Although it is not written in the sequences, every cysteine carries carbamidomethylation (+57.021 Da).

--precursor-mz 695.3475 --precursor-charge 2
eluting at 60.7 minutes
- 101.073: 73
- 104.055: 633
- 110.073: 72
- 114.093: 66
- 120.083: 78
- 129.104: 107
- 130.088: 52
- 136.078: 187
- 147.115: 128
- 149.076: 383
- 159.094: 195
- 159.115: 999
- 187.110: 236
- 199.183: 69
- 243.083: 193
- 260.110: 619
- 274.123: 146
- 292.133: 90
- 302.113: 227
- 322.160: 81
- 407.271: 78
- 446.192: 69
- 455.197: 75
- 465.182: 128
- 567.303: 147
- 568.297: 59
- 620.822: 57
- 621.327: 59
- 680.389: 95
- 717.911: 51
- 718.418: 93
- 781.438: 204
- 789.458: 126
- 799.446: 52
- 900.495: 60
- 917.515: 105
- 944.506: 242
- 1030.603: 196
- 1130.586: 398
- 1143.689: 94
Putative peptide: MQWYTLCFLK
P(correct): 99%
Mods: only the fixed ones | Stretches of unproven order: M1-Q2, F8-L9
Fragment matches:
mz,ion
101.073,immonium Q
104.055,immonium M
120.083,immonium F
129.104,y1-H2O
130.088,y1-NH3
136.078,immonium Y
147.115,y1
159.094,immonium W
243.083,b2-NH3
260.110,b2
274.123,int. LC
407.271,y3
446.192,b3
567.303,y4
620.822,y9-H2O++
621.327,y9-H2O++ iso1
680.389,y5
781.438,y6
944.506,y7
1130.586,y8

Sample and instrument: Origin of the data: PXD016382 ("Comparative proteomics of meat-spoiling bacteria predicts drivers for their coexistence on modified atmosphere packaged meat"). Sample conditions: material: bacterial cells; medium: meat simulation medium; time: exponential growth phase. Digested with trypsin. Recorded with HCD fragmentation (instrument: Q Exactive HF-X).